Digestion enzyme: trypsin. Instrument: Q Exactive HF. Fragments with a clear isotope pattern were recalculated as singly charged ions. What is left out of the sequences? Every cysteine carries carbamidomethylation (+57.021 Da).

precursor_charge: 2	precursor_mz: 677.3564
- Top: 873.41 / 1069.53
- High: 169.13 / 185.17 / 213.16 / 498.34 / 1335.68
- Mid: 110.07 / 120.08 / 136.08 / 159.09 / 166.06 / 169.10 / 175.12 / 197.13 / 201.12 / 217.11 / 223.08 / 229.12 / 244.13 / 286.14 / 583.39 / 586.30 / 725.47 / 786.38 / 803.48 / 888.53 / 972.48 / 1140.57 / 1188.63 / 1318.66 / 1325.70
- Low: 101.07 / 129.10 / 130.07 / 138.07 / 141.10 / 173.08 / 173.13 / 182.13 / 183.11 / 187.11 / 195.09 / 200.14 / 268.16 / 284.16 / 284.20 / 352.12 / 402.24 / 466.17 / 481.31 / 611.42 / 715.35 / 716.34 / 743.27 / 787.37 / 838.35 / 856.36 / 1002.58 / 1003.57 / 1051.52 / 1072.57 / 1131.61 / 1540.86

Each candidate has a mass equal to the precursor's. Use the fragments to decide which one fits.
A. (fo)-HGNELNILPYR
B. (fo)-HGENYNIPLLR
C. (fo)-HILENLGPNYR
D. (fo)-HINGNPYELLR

Choose B, (fo)-HGENYNIPLLR.

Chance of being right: 85%
Fragment matches:
ion	m/z
y1	175.12
y4	498.34
y5	611.42
y6	725.47
y7	888.53
y8	1002.58
y9	1131.61
y10	1188.63
b1	166.06
b2	223.08
b3	352.12
b4	466.17
b6	743.27
b7	856.36
y4-17	481.31
y10-17^2	586.30
b7-18	838.35
a1	138.07
a2	195.09
imm H	110.07
imm Y	136.08